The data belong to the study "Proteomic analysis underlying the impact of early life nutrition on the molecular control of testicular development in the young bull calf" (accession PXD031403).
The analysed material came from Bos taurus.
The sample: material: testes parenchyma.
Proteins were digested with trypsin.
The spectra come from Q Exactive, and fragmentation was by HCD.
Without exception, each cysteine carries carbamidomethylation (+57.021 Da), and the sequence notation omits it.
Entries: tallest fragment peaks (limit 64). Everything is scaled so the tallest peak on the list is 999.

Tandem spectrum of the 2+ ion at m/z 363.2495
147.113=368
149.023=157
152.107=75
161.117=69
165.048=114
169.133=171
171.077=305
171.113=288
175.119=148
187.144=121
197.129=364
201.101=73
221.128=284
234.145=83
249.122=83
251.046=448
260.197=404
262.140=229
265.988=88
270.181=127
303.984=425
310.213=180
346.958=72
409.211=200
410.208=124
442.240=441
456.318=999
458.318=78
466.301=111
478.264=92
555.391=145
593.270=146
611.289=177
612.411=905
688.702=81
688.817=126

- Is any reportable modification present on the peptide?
  No modification to report.

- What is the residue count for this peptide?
  The peptide has 7 residues.

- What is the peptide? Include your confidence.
  1. IGVPVIK | 0.95

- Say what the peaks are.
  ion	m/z
y1	147.11
int VP-CO	169.13
b2	171.11
int VP	197.13
y2	260.20
b3	270.18
int PVI	310.21
y4	456.32
b5	466.30
y5	555.39
y6	612.41